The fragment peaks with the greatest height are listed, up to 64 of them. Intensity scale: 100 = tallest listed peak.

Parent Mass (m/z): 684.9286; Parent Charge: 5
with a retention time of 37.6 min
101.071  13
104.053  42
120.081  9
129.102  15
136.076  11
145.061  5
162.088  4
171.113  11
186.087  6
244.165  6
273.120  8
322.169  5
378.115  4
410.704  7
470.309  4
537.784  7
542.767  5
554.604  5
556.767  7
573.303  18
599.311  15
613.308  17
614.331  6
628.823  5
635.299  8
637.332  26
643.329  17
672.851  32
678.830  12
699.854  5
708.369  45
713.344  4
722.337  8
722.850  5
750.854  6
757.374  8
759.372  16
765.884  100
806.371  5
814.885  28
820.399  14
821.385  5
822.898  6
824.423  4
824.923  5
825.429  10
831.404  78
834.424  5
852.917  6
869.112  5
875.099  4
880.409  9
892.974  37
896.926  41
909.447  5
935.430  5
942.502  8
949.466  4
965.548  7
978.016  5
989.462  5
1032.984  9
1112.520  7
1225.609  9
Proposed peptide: KYGKELDDYLMSGQMMDAAQAMHALYRQR
Est. probability: 99%
Molecular formula: C146H230N42O45S4 | Mass error: +5.3 ppm | Intensity explained: 70% | Cleavages seen: 14 of 28 | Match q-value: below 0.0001 | Protein: Carboxyl-terminal protease (Amuc_1631, B2UM07) | Protein positions: 96-124 | Precursor neutral mass: 3419.607 Da | Residues whose order the peaks leave open: K1-D8, M22-R29
Peak labels: y8 2+ at 537.78 | y9 2+ +A at 573.30 | y10 2+ +Q at 637.33 | y11 2+ +A at 672.85 | y12 2+ +A at 708.37 | y13 2+ +D at 765.88 | y14 2+ +M at 831.40 | y14 3+ at 554.60 | y15 2+ +M at 896.93 | y17 2+ +GQ at 989.46 | y18 2+ +S at 1032.98 | b8 at 949.47 | b9 +Y at 1112.52 | b9 2+ at 556.77 | b10 +L at 1225.61 | b10 2+ at 613.31 | b11 2+ +M at 678.83 | b12 2+ +S at 722.34 | b13 2+ +G at 750.85 | b14 2+ +Q at 814.89 | b15 2+ +M at 880.41 | y10-NH3 2+ at 628.82 | y12-NH3 2+ at 699.85 | y13-NH3 2+ at 757.37 | y14-NH3 2+ at 822.90 | b12-H2O 2+ at 713.34 | b14-NH3 2+ at 806.37 | int(SG) at 145.06 | int(GQ) at 186.09 | int(SGQ) at 273.12 | int(MMD) at 378.12 | imm Q at 101.07 | imm M at 104.05 | imm Y at 136.08

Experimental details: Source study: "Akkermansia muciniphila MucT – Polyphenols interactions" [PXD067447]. Taxonomy: Akkermansia muciniphila ATCC BAA-835. Experimental condition: strain: MucT (ATCC BAA-835); material: cells; medium: basal medium; treatment: vehicle control; time: 12 h. The digestion used trypsin. MS instrument: Orbitrap Exploris 480 | fragmentation: HCD.